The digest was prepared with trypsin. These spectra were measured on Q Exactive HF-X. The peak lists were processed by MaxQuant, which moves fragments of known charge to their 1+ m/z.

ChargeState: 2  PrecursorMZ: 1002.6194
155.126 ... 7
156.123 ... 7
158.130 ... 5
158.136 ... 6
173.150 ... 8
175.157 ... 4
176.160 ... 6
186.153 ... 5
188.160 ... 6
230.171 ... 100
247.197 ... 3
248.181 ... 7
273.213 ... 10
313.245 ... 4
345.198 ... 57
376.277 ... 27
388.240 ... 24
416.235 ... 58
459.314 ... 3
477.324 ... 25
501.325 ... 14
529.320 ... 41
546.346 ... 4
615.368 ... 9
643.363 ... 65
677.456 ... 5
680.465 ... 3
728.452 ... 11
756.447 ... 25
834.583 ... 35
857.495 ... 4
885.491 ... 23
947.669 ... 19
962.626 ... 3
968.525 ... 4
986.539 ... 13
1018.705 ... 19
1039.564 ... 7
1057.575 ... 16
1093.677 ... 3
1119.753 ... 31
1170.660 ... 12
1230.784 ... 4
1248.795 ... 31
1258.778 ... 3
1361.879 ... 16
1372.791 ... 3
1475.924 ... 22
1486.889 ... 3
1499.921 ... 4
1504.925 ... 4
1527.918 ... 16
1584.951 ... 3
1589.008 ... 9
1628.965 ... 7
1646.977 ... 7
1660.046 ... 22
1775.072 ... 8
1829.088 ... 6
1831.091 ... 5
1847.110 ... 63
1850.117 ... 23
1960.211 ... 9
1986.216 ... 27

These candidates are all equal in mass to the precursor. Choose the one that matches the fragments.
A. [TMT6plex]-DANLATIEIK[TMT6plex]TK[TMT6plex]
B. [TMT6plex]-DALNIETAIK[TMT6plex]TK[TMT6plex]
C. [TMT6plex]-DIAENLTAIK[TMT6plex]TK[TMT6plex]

B fits best. For the b and y ions, the match counts are 14 for A, 22 for B and 16 for C.

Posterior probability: 99%
Annotated peaks: 376.28 is y1 +K[TMT6plex], 477.32 is y2 +T, 834.58 is y3 +K[TMT6plex], 947.67 is y4 +I, 1018.71 is y5 +A, 1119.75 is y6 +T, 1248.80 is y7 +E, 1361.88 is y8 +I, 1475.92 is y9 +N, 1589.01 is y10 +L, 1660.05 is y11 +A, 345.20 is b1 +[TMT6plex]-D, 416.24 is b2 +A, 529.32 is b3 +L, 643.36 is b4 +N, 756.45 is b5 +I, 885.49 is b6 +E, 986.54 is b7 +T, 1057.58 is b8 +A, 1170.66 is b9 +I, 1527.92 is b10 +K[TMT6plex], 1628.97 is b11 +T, 459.31 is y2-H2O, 1230.78 is y7-H2O, 968.53 is b7-H2O, 1039.56 is b8-H2O, 388.24 is a2, 501.33 is a3, 615.37 is a4, 728.45 is a5, 857.50 is a6, 1499.92 is a10, 230.17 is cleaved tag